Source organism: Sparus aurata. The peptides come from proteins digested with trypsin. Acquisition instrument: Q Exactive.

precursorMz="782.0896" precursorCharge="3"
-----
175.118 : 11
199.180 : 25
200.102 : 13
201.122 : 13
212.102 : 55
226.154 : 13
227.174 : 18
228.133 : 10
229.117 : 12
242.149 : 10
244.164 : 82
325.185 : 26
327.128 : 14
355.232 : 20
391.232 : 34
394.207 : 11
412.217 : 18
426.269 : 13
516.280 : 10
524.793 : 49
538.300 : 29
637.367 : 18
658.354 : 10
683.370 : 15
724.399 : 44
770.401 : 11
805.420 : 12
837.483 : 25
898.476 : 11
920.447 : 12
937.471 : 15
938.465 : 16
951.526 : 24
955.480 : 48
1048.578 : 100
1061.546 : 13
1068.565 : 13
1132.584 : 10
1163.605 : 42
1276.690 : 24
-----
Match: LLQAQESAGGILDPNLSVFFPK
ID confidence: 0.99
Mods: none | Calculated mass: 2343.2474 Da | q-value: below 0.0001 | Taxon: Sparus aurata
Assignments: 244.164 y2, 391.232 y3, 538.300 y4, 637.367 y5, 724.399 y6, 837.483 y7, 951.526 y8, 1048.578 y9, 524.793 y9^2, 1163.605 y10, 1276.690 y11, 227.174 b2, 355.232 b3, 426.269 b4, 683.370 b6, 770.401 b7, 955.480 b10, 1068.565 b11, 226.154 y2-H2O, 516.280 y9-NH3^2, 937.471 b10-H2O, 199.180 a2, 200.102 internal QA, 201.122 internal LS, 212.102 internal PN, 228.133 internal NL, 229.117 internal LD, 242.149 internal LQ, 325.185 internal PNL, 327.128 internal DPN, 412.217 internal PNLS, 658.354 internal PNLSVF